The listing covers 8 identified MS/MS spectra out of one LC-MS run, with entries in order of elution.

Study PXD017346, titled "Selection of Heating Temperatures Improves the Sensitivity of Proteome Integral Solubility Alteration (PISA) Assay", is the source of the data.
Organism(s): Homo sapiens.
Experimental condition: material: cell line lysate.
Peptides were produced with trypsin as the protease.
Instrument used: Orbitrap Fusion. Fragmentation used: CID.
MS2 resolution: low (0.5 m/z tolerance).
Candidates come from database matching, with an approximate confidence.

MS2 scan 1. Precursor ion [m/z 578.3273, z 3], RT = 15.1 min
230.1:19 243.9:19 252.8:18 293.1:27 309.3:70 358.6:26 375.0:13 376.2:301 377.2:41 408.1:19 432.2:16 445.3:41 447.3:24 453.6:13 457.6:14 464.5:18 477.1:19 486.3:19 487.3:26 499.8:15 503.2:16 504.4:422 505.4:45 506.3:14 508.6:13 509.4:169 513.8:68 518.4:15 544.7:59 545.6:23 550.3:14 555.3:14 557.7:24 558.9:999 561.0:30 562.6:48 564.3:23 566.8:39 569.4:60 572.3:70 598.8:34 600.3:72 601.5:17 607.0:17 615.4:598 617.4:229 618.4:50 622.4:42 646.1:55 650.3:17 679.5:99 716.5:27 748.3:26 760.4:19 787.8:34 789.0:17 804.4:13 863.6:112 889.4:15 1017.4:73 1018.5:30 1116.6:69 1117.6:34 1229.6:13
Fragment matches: 376.2 y1 +K(tmt), 504.4 y2 +Q, 617.4 y3 +L, 309.3 y3²⁺, 716.5 y4 +V, 358.6 y4²⁺, 889.4 b5, 445.3 b5²⁺, 1017.4 b6 +Q, 509.4 b6²⁺, 558.9 b7²⁺ +V, 1229.6 b8 +L, 615.4 b8²⁺, 679.5 b9²⁺ or y9-H2O²⁺, 377.2 y1 iso1, 505.4 y2 iso1, 618.4 y3 iso1, 1018.5 b6 iso1
Best match: (tmt)-QLEC(cam)EQVLQK(tmt) (prob. 99%)
Elemental formula: C69[13C]8H131N17[15N]2O23S; Mass error: +0.3 ppm; Cleavages seen: 5 of 9; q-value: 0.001

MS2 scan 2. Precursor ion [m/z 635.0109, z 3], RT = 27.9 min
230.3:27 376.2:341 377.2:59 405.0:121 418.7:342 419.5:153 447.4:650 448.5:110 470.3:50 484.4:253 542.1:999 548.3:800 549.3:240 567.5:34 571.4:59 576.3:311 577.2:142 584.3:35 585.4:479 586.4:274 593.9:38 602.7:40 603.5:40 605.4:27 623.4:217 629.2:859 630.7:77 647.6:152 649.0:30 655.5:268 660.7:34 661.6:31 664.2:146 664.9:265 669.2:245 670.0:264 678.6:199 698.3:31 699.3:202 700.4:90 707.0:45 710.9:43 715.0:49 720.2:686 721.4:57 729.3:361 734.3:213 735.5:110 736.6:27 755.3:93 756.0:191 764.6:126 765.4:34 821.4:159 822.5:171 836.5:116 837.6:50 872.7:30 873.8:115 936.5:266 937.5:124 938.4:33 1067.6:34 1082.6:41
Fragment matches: 376.2 y1 +K(tmt), 447.4 y2 +A, 548.3 y3 +T, 734.3 y4 +W, 821.4 y5 +S, 936.5 y6 +D, 1067.6 y7 +M, 602.7 y8²⁺ +H, 584.3 b3 +(tmt)-QLL, 699.3 b4 +D, 836.5 b5 +H, 418.7 b5²⁺, 484.4 b6²⁺ +M, 1082.6 b7 +D, 542.1 b7²⁺, 585.4 b8²⁺ +S, 678.6 b9²⁺ +W, 729.3 b10²⁺ +T, 593.9 y8-H2O²⁺, 576.3 b8-H2O²⁺, 669.2 b9-H2O²⁺, 755.3 b11-H2O²⁺, 764.6 b11²⁺ or y11-H2O²⁺, 629.2 parent-H2O³⁺, 377.2 y1 iso1, 448.5 y2 iso1, 549.3 y3 iso1, 700.4 b4 iso1, 735.5 y4 iso1, 837.6 b5 iso1, 937.5 y6 iso1
Best match: (tmt)-QLLDHMDSWTAK(tmt) (prob. 99%)
Elemental formula: C79[13C]8H137N19[15N]2O24S; Mass error: +1.8 ppm; Cleavages seen: 9 of 11; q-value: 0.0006

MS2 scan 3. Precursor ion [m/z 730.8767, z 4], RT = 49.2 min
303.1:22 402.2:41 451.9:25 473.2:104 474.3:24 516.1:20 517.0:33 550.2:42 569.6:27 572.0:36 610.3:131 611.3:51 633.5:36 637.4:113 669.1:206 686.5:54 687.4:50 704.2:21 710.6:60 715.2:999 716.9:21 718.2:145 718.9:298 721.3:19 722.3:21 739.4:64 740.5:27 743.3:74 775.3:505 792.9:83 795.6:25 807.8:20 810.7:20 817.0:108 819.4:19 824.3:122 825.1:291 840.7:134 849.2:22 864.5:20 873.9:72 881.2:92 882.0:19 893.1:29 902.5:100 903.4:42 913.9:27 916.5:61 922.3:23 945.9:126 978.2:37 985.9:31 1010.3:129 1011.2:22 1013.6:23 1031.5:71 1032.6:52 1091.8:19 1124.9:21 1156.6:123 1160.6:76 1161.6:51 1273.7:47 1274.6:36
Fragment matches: 303.1 y2 +QR, 402.2 y3 +V, 473.2 y4 +A, 610.3 y5 +H, 739.4 y6 +E, 902.5 y7 +Y, 451.9 y7²⁺, 1031.5 y8 +E, 1160.6 y9 +E, 1273.7 y10 +L, 637.4 y10²⁺, 743.3 y12²⁺ +LV, 792.9 y13²⁺ +V, 633.5 b10²⁺, 669.1 b11²⁺ +A, 718.2 b12²⁺ +V, 775.3 b13²⁺ +L, 824.3 b14²⁺ +V, 881.2 b15²⁺ +L, 945.9 b16²⁺ +E, 1010.3 b17²⁺ +E, 817.0 b20³⁺ +YEH, 840.7 b21³⁺ +A, 1013.6 y8-H2O, 474.3 y4 iso1, 611.3 y5 iso1, 740.5 y6 iso1, 903.4 y7 iso1, 1032.6 y8 iso1, 1161.6 y9 iso1, 1274.6 y10 iso1
Best match: (tmt)-RDGFVM(ox)GEGAAVLVLEEYEHAVQR (prob. 99%)
Elemental formula: C125[13C]4H203N34[15N]O40S; Mass error: +0.9 ppm; Cleavages seen: 13 of 23; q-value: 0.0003

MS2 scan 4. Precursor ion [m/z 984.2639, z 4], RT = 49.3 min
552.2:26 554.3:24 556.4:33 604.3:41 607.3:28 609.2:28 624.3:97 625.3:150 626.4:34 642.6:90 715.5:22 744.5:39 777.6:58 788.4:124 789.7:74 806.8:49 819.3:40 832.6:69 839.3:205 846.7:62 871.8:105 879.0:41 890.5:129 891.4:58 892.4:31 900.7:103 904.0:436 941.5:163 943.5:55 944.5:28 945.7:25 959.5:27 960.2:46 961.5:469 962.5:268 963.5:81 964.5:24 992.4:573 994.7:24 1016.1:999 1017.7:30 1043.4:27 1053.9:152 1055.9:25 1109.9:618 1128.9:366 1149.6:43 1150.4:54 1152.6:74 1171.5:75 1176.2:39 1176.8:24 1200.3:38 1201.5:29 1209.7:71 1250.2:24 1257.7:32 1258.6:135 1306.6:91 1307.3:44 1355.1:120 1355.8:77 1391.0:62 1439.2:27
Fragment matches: 624.3 y6, 992.4 y9 +RPD, 642.6 y12²⁺ +PPP, 1257.7 y21²⁺, 1355.1 y23²⁺ +PP, 552.2 b5, 609.2 b6 +G, 890.5 b9 +PAL, 961.5 b10 +A, 607.3 y6-NH3, 819.3 y8-NH3, 943.5 b10-H2O, 1306.6 y22²⁺ or b14-NH3, 891.4 b9 iso1, 944.5 b10-H2O iso1, 962.5 b10 iso1
Best match: (ac)-MYSGAGPALAPPAPPPPIQGYAFK(tmt)PPPRPDFGTSGR (prob. 90%)
Elemental formula: C180[13C]4H274N45[15N]O48S; Mass error: +0.7 ppm; Cleavages seen: 9 of 35; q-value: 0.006

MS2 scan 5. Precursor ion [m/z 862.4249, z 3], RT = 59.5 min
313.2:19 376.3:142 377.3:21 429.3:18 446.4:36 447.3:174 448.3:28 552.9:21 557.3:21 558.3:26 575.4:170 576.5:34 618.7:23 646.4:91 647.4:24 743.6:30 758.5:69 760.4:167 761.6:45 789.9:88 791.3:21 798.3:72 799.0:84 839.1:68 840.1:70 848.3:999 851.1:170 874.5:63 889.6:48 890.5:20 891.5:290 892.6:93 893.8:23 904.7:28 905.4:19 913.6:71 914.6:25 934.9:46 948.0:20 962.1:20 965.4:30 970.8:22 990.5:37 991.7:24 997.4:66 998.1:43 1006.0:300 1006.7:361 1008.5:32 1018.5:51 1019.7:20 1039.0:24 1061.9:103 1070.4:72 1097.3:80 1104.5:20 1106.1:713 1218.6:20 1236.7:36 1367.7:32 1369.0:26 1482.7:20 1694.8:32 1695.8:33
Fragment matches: 376.3 y1 +K(tmt), 447.3 y2 +A, 575.4 y3 +Q, 646.4 y4 +A, 760.4 y5 +N, 891.5 y6 +M, 446.4 y6²⁺, 990.5 y7 +V, 1104.5 y8 +N, 552.9 y8²⁺, 1218.6 y9 +N, 758.5 b5, 905.4 b6 +M(ox), 1367.7 b9 +EWM(ox), 1694.8 b12 +NNV, 848.3 b12²⁺, 913.6 b13²⁺ +M, 1006.0 b15²⁺ +NA, 429.3 y2-H2O, 557.3 y3-H2O, 558.3 y3-NH3, 874.5 y6-NH3, 377.3 y1 iso1, 448.3 y2 iso1, 576.5 y3 iso1, 647.4 y4 iso1, 761.6 y5 iso1, 892.6 y6 iso1, 1695.8 b12 iso1
Best match: (tmt)-SVNEVM(ox)EWM(ox)NNVMNAQAK(tmt) (prob. 85%) / (tmt)-SVNEVM(ox)EW(ox)MNNVMNAQAK(tmt) (prob. 10%)
The site of the modification is ambiguous.
Elemental formula: C103[13C]8H179N27[15N]2O35S3; Mass error: +1.5 ppm; Cleavages seen: 11 of 17; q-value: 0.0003

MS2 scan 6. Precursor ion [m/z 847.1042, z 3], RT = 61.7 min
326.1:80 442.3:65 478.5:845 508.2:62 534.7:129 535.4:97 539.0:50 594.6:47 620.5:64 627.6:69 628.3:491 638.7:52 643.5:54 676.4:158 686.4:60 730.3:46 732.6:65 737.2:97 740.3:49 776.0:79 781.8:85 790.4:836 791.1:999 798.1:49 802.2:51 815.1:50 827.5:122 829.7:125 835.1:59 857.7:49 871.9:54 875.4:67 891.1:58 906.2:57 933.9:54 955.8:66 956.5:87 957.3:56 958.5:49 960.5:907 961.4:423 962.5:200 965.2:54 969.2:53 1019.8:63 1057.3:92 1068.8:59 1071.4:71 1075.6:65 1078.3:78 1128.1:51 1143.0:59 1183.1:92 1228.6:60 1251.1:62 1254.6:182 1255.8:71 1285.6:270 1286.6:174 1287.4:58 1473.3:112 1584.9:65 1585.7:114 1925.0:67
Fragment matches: 508.2 y3 +WFR, 960.5 y8, 1075.6 y9 +D, 1285.6 y11 +PL, 643.5 y11²⁺, 1584.9 y13 +IW, 1925.0 y17, 478.5 b7²⁺, 534.7 b8²⁺ +I, 1254.6 b9 +W, 628.3 b9²⁺, 676.4 b10²⁺ +P, 790.4 b12²⁺ +LD, 1183.1 b19²⁺, 1057.3 y9-H2O, 781.8 b12-H2O²⁺ or b12-NH3²⁺, 961.4 y8 iso1, 1255.8 b9 iso1, 1286.6 y11 iso1
Best match: (tmt)-NRDGPADIWPLDPLNGAWFR (prob. 90%)
Elemental formula: C114[13C]4H172N31[15N]O31; Mass error: -2.5 ppm; Cleavages seen: 9 of 19; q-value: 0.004

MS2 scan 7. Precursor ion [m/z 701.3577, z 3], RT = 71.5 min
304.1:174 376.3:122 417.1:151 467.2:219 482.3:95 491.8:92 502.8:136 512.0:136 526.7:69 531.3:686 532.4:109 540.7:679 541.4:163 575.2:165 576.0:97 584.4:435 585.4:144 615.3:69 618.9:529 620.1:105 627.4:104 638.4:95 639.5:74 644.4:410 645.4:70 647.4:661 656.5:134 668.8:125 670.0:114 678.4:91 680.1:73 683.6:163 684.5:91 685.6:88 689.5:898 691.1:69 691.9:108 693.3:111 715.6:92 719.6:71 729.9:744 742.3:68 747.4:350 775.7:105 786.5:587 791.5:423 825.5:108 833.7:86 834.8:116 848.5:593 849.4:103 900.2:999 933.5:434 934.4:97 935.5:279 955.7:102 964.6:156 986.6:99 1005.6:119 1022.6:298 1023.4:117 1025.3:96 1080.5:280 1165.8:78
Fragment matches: 304.1 y2 +ER, 417.1 y3 +L, 644.4 y5 +LN, 791.5 y6 +F, 848.5 y7 +G, 935.5 y8 +S, 1022.6 y9 +S, 512.0 y9²⁺, 678.4 y11²⁺ +WF, 747.4 b5, 933.5 b6 +W, 1080.5 b7 +F, 584.4 b8²⁺ +S, 656.5 b10²⁺ +SG, 729.9 b11²⁺ +F, 900.2 b14²⁺ +LNL, 964.6 b15²⁺ +E, 618.9 b9-H2O²⁺, 647.4 b10-H2O²⁺, 955.7 b15-H2O²⁺, 531.3 y4 or b3, 786.5 y13²⁺ or b12²⁺, 645.4 y5 iso1, 849.4 y7 iso1, 934.4 b6 iso1
Best match: (tmt)-GMLSEWFSSGFLNLER (prob. 99%)
Elemental formula: C93[13C]4H145N22[15N]O27S; Mass error: +0.3 ppm; Cleavages seen: 10 of 15; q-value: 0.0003

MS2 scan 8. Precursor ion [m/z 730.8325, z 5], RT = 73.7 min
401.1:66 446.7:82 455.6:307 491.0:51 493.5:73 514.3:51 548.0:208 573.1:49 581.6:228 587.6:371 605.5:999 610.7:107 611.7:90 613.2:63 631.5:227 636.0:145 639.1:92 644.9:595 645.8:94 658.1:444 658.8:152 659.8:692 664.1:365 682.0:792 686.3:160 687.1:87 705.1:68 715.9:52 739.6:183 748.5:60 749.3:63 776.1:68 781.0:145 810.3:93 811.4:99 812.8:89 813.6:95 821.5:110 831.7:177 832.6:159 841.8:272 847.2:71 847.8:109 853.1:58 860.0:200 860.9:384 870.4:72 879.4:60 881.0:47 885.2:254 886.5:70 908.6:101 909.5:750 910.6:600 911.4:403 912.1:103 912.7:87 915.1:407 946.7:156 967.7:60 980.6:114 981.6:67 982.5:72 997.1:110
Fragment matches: 401.1 y3 +LIR, 514.3 y4 +I, 909.5 y8, 455.6 y8²⁺, 980.6 y9 +A, 831.7 y15²⁺, 860.0 y16²⁺ +G, 587.6 b1 +(tmt)-K(tmt), 813.6 b3 +PE, 705.1 b9²⁺, 748.5 b10²⁺ +S, 908.6 b4-H2O, 981.6 y9 iso1
Best match: (tmt)-K(tmt)PEIAQVIASYTATGPEQLTLAPGQLILIR (prob. 90%)
Elemental formula: C161[13C]8H283N39[15N]2O47; Mass error: +1.0 ppm; Cleavages seen: 10 of 29; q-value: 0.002